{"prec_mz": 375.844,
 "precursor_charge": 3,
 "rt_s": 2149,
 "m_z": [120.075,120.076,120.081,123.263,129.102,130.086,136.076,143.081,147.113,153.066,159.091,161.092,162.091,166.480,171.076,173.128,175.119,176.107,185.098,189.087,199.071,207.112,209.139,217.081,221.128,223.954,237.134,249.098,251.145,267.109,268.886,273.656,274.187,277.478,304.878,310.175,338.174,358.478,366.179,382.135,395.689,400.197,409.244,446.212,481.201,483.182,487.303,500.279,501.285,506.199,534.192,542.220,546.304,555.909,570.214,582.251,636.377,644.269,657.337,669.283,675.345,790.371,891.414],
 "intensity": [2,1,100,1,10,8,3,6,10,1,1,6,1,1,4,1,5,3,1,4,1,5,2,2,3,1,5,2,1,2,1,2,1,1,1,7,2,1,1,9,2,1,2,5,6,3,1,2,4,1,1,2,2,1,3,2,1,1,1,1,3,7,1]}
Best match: FSTDEHVYK (secure, 99%)
PTMs: none | Elemental formula: C51H72N12O17 | Monoisotopic mass: 1124.5138 Da | Explained intensity: 79% | Source protein: Histone deacetylase interacting domain-containing protein (Mp_3g02880, A0AAF6AWV3) | Protein's organism: Marchantia polymorpha
Annotated peaks: {"147.113": "y1", "310.175": "y2", "409.244": "y3", "546.304": "y4", "273.656": "y4^2+", "675.345": "y5", "338.174": "y5^2+", "790.371": "y6", "395.689": "y6^2+", "891.414": "y7", "446.212": "y7^2+", "129.102": "y1-18", "130.086": "y1-17", "657.337": "y5-18", "481.201": "b8-18^2+", "207.112": "a2", "161.092": "int ST-28", "171.076": "int ST-18", "189.087": "int ST", "199.071": "int TD-18", "209.139": "int HV-28", "217.081": "int TD", "237.134": "int HV", "249.098": "int EH-18", "267.109": "int EH", "366.179": "int EHV", "382.135": "int DEH", "400.197": "int HVY", "483.182": "int TDEH", "120.081": "imm(F)", "136.076": "imm(Y)"}

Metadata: The analysed material came from Marchantia polymorpha. Enzymatic digestion was performed using trypsin. Mass spectrometer Orbitrap Exploris 480, fragmentation HCD.